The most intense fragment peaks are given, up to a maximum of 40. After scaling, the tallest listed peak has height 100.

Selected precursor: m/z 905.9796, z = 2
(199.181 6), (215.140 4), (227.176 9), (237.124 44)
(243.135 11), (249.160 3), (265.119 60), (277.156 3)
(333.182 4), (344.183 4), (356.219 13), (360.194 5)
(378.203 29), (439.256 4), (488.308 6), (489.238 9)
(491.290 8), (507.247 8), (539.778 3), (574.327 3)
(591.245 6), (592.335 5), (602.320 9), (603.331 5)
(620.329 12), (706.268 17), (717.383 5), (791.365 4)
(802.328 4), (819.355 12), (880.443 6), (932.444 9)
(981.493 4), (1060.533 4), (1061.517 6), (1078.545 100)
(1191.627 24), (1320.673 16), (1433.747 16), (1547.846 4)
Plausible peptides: {"TYILELPTYNDDIIK": "very high, 99%"}
Mods: none; Formula: C84H131N17O27; Mass error: +2.5 ppm; Measured neutral mass: 1809.945 Da
Fragment ions:
(199.181 6) [int. IL-28], (215.140 4) [int. LE-28], (227.176 9) [int. IL], (237.124 44) [a2]
(243.135 11) [int. LE], (249.160 3) [int. YI-28], (265.119 60) [b2], (277.156 3) [int. YI]
(333.182 4) [none], (344.183 4) [none], (356.219 13) [int. ILE], (360.194 5) [b3-18]
(378.203 29) [b3], (439.256 4) [none], (488.308 6) [y4], (489.238 9) [none]
(491.290 8) [b4], (507.247 8) [none], (539.778 3) [y9^2+], (574.327 3) [none]
(591.245 6) [int. PTYND], (592.335 5) [a5], (602.320 9) [b5-18], (603.331 5) [y5]
(620.329 12) [b5], (706.268 17) [int. PTYNDD], (717.383 5) [y6], (791.365 4) [none]
(802.328 4) [none], (819.355 12) [none], (880.443 6) [y7], (932.444 9) [none]
(981.493 4) [y8], (1060.533 4) [y9-18], (1061.517 6) [y9-17], (1078.545 100) [y9]
(1191.627 24) [y10], (1320.673 16) [y11], (1433.747 16) [y12], (1547.846 4) [none]

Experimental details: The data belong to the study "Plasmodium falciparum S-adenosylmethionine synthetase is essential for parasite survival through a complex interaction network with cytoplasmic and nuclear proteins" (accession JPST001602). Sample conditions: organism: Plasmodium falciparum; strain: NF54; extract: streptavidin pull-down of biotinylated proteins; method: nanoLC-MS/MS Orbitrap Exploris 480 DDA positive mode. The digesting enzyme was trypsin. The method of fragmentation was HCD.